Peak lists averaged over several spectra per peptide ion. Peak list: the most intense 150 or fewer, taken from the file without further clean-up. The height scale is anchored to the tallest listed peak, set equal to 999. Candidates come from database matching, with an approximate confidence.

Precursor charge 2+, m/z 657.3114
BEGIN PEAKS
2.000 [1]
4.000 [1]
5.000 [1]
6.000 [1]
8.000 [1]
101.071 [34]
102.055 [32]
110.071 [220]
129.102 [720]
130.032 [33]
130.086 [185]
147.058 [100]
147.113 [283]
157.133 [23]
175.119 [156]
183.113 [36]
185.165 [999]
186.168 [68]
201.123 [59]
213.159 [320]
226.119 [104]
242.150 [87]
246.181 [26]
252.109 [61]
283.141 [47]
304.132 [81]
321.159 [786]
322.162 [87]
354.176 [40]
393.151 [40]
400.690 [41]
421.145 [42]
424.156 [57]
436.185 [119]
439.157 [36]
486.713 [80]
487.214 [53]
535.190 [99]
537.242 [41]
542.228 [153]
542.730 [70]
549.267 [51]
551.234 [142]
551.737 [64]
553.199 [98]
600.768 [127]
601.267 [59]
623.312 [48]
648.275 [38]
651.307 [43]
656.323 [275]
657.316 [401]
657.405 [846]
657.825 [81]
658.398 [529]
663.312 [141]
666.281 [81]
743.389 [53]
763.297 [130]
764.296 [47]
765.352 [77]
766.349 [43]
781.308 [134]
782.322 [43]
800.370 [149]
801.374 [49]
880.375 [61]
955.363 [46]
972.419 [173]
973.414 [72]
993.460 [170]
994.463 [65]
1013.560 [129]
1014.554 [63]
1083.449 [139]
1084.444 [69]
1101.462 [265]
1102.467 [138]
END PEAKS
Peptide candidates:
#1 LVEGDHNIDC(pam)K [almost certain]
Monoisotopic mass: 1312.6082 Da; Matched intensity: 66%; Cleavages seen: 9 of 10; Protein match: Protein YjdM (yjdM, P0AFJ1); Location: 84-94; Organism: Escherichia coli
Explained peaks:
ion	m/z
imm. E	102.055
imm. H	110.071
y1-H2O	129.102
y1-NH3	130.086
y1	147.113
a2	185.165
a2 iso1	186.168
b2	213.159
int. HN	252.109
y2-NH3	304.132
y2	321.159
y2 iso1	322.162
y6 2+	400.690
int. GDHN	424.156
y3	436.185
int. EGDH	439.157
y8 2+	486.713
y8 2+ iso1	487.214
y9-H2O 2+	542.228
y9-H2O 2+ iso1	542.730
y4	549.267
y9 2+	551.234
y9 2+ iso1	551.737
y10 2+	600.768
y10 2+ iso1	601.267
a6	623.312
b6	651.307
prec 2+	657.316
prec 2+ iso1	657.825
y5	663.312
b7	765.352
b7 iso1	766.349
y6	800.370
y6 iso1	801.374
y8	972.419
y8 iso1	973.414
b9	993.460
b9 iso1	994.463
y9-H2O	1083.449
y9-H2O iso1	1084.444
y9	1101.462
y9 iso1	1102.467

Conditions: The sample was sourced from Escherichia coli. The experiment used HCD for fragmentation.